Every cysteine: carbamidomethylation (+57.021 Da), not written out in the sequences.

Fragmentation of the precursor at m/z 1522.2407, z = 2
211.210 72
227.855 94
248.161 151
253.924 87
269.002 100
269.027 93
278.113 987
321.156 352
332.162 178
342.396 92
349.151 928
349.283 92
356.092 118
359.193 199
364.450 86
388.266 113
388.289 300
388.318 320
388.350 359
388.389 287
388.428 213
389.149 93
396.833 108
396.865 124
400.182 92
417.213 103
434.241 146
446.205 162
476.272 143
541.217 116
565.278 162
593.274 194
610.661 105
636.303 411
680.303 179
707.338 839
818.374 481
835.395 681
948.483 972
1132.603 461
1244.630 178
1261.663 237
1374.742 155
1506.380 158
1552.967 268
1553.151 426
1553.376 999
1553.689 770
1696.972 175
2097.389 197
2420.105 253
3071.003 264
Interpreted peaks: 248.16 y2 +TK | 476.27 y4 +VE | 636.30 y5 +C | 707.34 y6 +A | 835.40 y7 +Q | 948.48 y8 +I | 1132.60 y10 +AI | 278.11 b3 +GGY | 349.15 b4 +A | 359.19 y3-H2O | 818.37 y7-NH3 | 321.16 a4 | 332.16 internal PAY | 389.15 internal MEQ | 446.21 internal PAYN | 593.27 internal PAYNF
Peptide: GGYAIPAYNFNNMEQLQAIIQACVETK
Conf.: probable
Mass error: +2.9 ppm
Matched intensity: 49%
Bond coverage: 9 of 26
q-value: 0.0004
Protein match: Class II fructose-1,6-bisphosphate aldolase (fba, A0A0B7GVL6)
Protein positions: 22-48
Residues whose order the peaks leave open: G1-Y3, I5-Q17, A18-I19, V24-E25, T26-K27

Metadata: Recorded for this sample: organism: Treponema phagedenis; material: cell pellet. Digestion was done with trypsin. Instrument = Q Exactive.